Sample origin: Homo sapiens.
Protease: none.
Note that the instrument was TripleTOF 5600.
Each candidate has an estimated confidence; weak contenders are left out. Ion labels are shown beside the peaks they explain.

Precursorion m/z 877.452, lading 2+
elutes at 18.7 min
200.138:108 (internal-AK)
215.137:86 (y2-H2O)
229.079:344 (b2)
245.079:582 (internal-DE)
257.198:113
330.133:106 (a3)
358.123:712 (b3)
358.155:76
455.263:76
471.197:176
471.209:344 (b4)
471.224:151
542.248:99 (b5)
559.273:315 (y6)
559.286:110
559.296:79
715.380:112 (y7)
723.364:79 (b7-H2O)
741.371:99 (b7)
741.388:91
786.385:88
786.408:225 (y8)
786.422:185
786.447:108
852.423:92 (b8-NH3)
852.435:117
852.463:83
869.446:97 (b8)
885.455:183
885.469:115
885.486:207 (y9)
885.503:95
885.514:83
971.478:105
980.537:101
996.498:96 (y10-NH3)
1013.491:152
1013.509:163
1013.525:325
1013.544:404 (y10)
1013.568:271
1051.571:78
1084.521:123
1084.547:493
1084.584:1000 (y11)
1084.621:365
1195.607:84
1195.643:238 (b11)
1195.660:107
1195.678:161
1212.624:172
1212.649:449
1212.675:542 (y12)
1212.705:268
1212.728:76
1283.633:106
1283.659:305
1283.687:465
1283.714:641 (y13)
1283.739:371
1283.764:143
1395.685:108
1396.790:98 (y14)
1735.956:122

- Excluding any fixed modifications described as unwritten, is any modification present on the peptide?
  Yes. Modification list: acetylation on the N-terminus.

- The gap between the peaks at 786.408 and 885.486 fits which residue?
  For a gap of 99.078, the match is valine (V), with residue mass 99.068.

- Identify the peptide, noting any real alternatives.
  (ac)-ADEIAKAQVARPGGDTI - 90%

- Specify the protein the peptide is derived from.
  Adenosine 5'-monophosphoramidase HINT1 (HINT1, P49773), residues 2 to 18.

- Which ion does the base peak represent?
  Peak m/z 1084.584 -> y11: the last 11 residues (AQVARPGGDTI), charge 1+.